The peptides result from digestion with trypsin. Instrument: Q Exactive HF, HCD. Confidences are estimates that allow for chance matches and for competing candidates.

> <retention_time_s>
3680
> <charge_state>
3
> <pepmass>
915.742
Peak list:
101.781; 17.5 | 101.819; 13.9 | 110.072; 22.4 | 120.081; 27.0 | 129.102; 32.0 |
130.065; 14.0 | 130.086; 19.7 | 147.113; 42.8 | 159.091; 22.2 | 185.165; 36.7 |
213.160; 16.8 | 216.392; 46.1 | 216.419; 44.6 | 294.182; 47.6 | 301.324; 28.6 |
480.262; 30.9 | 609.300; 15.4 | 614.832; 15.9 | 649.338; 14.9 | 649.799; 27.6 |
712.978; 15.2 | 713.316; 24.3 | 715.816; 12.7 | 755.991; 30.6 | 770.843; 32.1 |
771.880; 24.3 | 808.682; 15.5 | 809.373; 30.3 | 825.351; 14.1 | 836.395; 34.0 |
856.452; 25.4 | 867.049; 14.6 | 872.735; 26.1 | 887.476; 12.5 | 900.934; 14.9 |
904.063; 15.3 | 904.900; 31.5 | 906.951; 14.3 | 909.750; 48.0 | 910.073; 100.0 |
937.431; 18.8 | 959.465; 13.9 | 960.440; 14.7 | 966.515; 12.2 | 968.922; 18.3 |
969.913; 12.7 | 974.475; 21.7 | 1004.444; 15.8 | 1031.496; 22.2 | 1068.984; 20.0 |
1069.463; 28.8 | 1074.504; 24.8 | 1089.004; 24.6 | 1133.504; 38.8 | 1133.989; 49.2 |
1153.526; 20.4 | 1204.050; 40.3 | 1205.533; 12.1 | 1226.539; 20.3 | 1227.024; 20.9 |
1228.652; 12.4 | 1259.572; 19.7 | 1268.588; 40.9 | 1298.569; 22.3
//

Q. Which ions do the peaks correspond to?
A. 110.072 (immonium H); 120.081 (immonium F); 129.102 (y1-H2O); 130.086 (y1-NH3); 147.113 (y1); 159.091 (immonium W); 294.182 (y2); 480.262 (y3); 609.300 (y4); 649.799 (b11²⁺); 715.816 (y11-NH3²⁺); 770.843 (b13²⁺); 809.373 (y6); 825.351 (y13²⁺); 856.452 (b7); 872.735 (y21³⁺); 904.900 (b15²⁺); 909.750 (precursor-H2O³⁺); 910.073 (precursor-NH3³⁺); 937.431 (y7); 959.465 (b8); 968.922 (b16²⁺); 1004.444 (b17²⁺); 1068.984 (b18²⁺); 1074.504 (y8); 1133.504 (b19²⁺); 1205.533 (y9); 1226.539 (b20²⁺); 1298.569 (b11)

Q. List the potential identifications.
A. EIRSQLECHSDQNMHQAEEWFK
Assignment confidence: 99%